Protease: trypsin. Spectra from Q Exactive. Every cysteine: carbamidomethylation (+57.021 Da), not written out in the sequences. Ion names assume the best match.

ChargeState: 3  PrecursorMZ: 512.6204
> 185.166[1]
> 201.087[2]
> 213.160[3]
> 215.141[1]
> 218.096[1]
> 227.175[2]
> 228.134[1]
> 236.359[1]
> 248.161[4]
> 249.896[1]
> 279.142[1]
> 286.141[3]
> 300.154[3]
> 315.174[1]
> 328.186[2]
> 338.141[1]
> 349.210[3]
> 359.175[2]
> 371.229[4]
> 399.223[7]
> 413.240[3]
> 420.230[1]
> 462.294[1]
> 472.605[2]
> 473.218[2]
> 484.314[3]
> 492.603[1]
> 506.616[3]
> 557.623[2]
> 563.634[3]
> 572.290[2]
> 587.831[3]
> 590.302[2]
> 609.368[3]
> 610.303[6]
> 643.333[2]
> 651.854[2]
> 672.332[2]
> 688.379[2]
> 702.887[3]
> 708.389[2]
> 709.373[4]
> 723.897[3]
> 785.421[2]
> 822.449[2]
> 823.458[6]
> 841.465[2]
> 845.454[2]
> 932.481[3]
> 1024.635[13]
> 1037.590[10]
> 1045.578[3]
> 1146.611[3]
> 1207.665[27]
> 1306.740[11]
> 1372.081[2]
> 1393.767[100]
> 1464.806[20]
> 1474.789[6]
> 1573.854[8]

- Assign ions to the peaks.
  - y2 +TK, 248.161
- y3 +T, 349.210
- y4 +I, 462.294
- y5 +F, 609.368
- y10, 1207.665
- y11 +V, 1306.740
- y12 +S, 1393.767
- y13 +A, 1464.806
- y12-H2O(2+), 688.379
- y13-H2O(2+), 723.897
- p-H2O(3+), 506.616
- internal-IT, 215.141

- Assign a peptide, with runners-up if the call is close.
  * AASVAREELFITTK, probability 99%

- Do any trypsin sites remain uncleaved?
  1, namely after R6.

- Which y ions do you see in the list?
  y2, y3, y4, y5, y10, y11, y12 and y13.

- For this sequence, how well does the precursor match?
  Theory gives m/z 512.6191; the error is then +2.5 ppm.

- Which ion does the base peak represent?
  The peak at m/z 1393.767 is assigned to y12, which represents the last 12 residues (SVAREELFITTK), charge 1+.